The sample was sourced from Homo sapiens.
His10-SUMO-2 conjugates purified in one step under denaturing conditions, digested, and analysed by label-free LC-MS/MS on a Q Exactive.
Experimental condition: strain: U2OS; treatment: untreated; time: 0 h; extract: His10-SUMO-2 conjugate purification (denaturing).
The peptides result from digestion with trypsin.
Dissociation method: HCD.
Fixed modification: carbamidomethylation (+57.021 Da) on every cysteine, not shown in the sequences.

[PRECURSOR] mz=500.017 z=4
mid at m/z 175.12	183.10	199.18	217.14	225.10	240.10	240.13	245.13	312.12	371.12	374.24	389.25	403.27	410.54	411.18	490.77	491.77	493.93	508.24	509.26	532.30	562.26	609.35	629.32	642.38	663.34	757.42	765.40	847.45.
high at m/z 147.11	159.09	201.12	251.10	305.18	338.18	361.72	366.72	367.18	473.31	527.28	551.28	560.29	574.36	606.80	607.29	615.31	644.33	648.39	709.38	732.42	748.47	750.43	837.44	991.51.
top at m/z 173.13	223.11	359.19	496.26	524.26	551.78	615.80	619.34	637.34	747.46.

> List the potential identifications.
ISHWLLQQGSDLSEQKK (prob. 0.99)

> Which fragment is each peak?
147.11: y1
159.09: immonium W
173.13: a2
201.12: b2
225.10: int SH
338.18: b3
366.72: y6++
403.27: y3
411.18: int SHW
496.26: y9++
524.26: b4
532.30: y4
551.28: y10-H2O++
551.78: y10-NH3++
560.29: y10++
609.35: a5
615.31: y11-H2O++
615.80: y11-NH3++
619.34: y5
637.34: b5
732.42: y6
750.43: b6
847.45: y7
991.51: y9

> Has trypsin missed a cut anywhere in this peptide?
1, C-terminal to K16.